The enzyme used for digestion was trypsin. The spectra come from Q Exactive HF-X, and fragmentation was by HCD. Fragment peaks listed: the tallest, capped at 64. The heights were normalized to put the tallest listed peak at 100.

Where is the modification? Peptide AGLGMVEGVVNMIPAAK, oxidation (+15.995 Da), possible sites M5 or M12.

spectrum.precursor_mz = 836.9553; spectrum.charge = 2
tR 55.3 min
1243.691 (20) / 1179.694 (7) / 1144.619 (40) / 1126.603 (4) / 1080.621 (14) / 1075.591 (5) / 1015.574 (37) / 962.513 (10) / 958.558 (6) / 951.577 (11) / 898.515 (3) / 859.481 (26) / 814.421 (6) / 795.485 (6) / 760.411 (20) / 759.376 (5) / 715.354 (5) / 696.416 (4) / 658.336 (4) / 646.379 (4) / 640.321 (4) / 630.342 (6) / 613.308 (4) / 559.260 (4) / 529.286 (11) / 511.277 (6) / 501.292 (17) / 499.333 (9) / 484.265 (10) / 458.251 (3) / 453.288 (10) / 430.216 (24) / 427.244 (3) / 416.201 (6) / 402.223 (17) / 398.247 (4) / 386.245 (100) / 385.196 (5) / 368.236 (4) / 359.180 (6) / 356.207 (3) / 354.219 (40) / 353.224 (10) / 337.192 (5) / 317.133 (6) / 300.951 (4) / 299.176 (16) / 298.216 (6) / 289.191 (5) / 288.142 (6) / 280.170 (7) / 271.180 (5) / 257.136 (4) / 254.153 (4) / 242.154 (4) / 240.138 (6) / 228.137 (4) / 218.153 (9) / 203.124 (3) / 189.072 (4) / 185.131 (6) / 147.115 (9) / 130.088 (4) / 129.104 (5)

Placement on M12 fits y8 at 859.481, y10 at 1015.574 and y11 at 1144.619; placement on M5 does not. It is on M12, making the peptide AGLGMVEGVVNM(ox)IPAAK.

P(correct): 0.99
Explained peaks: 129.104 [y1-H2O], 130.088 [y1-NH3], 147.115 [y1], 189.072 [int GM], 218.153 [y2], 228.137 [int GLG], 240.138 [int PAA], 242.154 [b3], 271.180 [y3-H2O], 288.142 [int GMV], 289.191 [y3], 299.176 [b4], 353.224 [int IPAA], 359.180 [int GLGM], 368.236 [y4-H2O], 386.245 [y4], 402.223 [a5], 430.216 [b5], 499.333 [y5], 501.292 [a6], 511.277 [b6-H2O], 529.286 [b6], 640.321 [b7-H2O], 658.336 [b7], 696.416 [y7-CH4SO], 715.354 [b8], 760.411 [y7], 795.485 [y8-CH4SO], 814.421 [b9], 859.481 [y8], 951.577 [y10-CH4SO], 958.558 [y9], 1015.574 [y10], 1080.621 [y11-CH4SO], 1126.603 [y11-H2O], 1144.619 [y11], 1179.694 [y12-CH4SO], 1243.691 [y12]